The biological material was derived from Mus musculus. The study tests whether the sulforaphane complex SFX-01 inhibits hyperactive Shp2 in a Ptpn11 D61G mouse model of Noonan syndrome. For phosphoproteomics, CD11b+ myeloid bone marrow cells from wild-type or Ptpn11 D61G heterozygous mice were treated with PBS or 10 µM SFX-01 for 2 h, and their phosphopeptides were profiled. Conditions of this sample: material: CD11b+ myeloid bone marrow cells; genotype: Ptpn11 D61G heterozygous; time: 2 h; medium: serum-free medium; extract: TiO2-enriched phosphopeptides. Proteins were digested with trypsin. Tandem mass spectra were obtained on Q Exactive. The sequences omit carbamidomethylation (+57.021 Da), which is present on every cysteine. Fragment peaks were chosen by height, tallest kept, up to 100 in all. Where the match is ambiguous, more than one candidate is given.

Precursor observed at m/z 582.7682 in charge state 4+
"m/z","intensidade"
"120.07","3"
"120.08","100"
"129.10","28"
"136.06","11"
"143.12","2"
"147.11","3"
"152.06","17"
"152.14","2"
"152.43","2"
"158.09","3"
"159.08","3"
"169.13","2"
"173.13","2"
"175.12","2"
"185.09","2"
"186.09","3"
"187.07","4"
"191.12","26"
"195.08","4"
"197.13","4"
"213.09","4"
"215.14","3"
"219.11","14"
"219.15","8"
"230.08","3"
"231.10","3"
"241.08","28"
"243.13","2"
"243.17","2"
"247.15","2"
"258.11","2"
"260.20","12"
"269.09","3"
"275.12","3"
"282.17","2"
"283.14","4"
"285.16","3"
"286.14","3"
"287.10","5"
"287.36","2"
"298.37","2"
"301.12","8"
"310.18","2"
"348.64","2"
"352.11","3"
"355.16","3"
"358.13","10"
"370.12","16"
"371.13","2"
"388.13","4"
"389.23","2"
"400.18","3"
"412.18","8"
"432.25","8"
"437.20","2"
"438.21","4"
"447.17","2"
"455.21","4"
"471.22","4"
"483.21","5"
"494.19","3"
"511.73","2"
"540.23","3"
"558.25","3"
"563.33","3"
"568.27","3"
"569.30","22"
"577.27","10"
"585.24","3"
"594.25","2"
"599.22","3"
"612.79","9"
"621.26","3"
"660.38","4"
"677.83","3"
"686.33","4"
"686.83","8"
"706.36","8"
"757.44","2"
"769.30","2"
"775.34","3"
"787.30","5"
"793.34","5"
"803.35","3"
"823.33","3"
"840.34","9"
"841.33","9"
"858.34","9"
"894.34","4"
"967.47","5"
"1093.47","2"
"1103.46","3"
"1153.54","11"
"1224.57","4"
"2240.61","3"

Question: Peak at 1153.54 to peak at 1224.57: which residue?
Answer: The gap comes to 71.03. The residue that fits is alanine (A), residue mass 71.04.

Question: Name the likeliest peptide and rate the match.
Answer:
- EEELGDNAVFAGENFHHGDKL, probability 99%

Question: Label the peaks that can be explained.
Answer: 120.08 = imm. F | 159.08 = GE-CO internal | 186.09 = NA internal | 187.07 = GE internal | 191.12 = FA-CO internal | 215.14 = EL-CO internal | 219.11 = FA internal | 219.15 = VF-CO internal | 230.08 = DN internal | 231.10 = a2 | 241.08 = b2-H2O | 243.13 = EL internal | 243.17 = y2-NH3 | 247.15 = VF internal | 258.11 = AGE internal | 260.20 = y2 | 275.12 = HH internal | 285.16 = y5²⁺ | 286.14 = LGD internal | 287.10 = GDN internal | 301.12 = DNA internal | 358.13 = GDNA internal | 370.12 = b3-H2O | 388.13 = b3 | 400.18 = LGDN internal | 432.25 = y4 | 438.21 = HGDK internal | 447.17 = HHGD internal | 483.21 = b4-H2O | 540.23 = b5-H2O | 558.25 = b5 | 568.27 = y10-H2O²⁺ | 569.30 = y5 | 577.27 = y10²⁺ | 612.79 = y11²⁺ | 686.33 = y12²⁺ | 706.36 = y6 | 769.30 = b7-H2O | 787.30 = b7 | 840.34 = b8-H2O | 841.33 = b8-NH3 | 858.34 = b8 | 967.47 = y8 | 1153.54 = y10 | 1224.57 = y11

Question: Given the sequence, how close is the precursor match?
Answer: The deviation from the calculated m/z of 582.7686 is -0.8 ppm.

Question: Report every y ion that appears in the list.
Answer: y2, y4, y5, y6, y8, y10, y11 and y12.

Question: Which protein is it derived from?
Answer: Enolase 1 (ENO1, P00924, Saccharomyces cerevisiae), residues 417 to 437.